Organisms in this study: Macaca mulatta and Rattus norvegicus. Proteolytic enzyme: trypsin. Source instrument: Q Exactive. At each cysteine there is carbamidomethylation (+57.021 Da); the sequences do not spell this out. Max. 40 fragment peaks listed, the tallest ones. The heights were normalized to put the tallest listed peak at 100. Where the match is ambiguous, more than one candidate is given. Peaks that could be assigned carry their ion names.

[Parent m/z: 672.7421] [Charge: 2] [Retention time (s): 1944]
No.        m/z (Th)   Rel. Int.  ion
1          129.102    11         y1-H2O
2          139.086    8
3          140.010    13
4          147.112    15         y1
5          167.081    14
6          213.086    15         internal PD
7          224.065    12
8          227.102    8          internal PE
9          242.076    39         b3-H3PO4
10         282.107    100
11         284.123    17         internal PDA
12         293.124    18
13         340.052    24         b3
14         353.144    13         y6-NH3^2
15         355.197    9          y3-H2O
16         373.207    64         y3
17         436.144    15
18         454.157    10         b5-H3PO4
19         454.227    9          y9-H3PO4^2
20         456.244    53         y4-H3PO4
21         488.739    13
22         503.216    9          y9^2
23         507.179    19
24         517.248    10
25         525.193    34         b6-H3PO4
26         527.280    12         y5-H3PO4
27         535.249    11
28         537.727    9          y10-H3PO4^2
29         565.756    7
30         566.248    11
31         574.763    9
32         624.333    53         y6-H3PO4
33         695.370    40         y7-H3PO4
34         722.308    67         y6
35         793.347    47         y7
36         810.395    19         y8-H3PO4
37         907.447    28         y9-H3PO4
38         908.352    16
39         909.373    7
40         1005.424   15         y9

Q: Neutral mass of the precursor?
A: Computed: 1343.470 Da. Method: (m/z − 1.00728) × 2.

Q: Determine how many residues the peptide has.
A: 12 residues in total.

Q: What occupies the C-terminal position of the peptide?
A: Lysine, written K.

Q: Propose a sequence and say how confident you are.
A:
1. DGS(+79.97)PDAPAT(+79.97)PEK: 99%

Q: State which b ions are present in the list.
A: b3.

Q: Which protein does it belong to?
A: Microtubule-associated protein 2 (Map2, P15146, Rattus norvegicus), residues 1351 to 1362.

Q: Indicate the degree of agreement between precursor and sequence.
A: By calculation the m/z is 672.7415, which means an error of +1.0 ppm.

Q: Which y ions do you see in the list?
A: y1, y3, y6, y7 and y9.